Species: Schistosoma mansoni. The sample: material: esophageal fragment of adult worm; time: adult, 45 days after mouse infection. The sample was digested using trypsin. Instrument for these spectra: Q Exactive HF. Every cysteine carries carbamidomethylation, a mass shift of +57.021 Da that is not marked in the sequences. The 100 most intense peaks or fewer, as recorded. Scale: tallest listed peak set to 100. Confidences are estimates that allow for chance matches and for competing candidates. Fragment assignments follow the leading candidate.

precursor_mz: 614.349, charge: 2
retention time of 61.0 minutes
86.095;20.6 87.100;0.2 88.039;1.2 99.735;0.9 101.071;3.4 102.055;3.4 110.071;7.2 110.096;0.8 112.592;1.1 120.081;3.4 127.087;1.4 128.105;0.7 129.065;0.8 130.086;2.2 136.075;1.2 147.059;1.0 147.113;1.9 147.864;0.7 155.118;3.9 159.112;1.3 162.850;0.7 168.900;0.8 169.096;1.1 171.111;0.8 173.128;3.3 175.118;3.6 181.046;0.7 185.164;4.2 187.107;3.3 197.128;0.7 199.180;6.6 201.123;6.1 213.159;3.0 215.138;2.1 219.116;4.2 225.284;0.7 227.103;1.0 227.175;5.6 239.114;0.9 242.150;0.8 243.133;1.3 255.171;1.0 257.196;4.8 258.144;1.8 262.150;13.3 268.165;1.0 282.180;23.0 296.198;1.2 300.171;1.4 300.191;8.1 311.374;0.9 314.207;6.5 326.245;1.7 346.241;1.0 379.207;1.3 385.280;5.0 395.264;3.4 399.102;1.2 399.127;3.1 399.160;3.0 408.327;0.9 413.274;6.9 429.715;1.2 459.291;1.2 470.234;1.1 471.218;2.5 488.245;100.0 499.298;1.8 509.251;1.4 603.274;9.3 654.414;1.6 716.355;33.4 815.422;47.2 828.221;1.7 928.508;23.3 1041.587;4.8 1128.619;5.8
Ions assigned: 175.118 [y1 +R] | 262.150 [y2 +S] | 488.245 [y4 +PE] | 603.274 [y5 +D] | 716.355 [y6 +L] | 815.422 [y7 +V] | 928.508 [y8 +L] | 1041.587 [y9 +L] | 1128.619 [y10 +S] | 187.107 [b2 +VS] | 300.191 [b3 +L] | 413.274 [b4 +L] | 470.234 [y4-H2O] | 471.218 [y4-NH3] | 169.096 [b2-H2O] | 282.180 [b3-H2O] | 395.264 [b4-H2O] | 159.112 [a2] | 385.280 [a4] | 173.128 [internal-SL-CO] | 185.164 [internal-LV-CO] | 199.180 [internal-LL-CO] | 201.123 [internal-SL] | 213.159 [internal-LV] | 227.103 [internal-PE] | 227.175 [internal-LL] | 296.198 [internal-SLL-H2O] | 314.207 [internal-SLL] | 326.245 [internal-LLV] | 86.095 [imm(L/I)] | 88.039 [imm(D)] | 102.055 [imm(E)]
Suggested sequence: VSLLVLDPESR
P(correct): 99%
Modified residues: none | Calculated monoisotopic mass: 1226.6871 Da | Cleavages seen: 9 of 10 | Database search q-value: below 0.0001 | Species: Schistosoma mansoni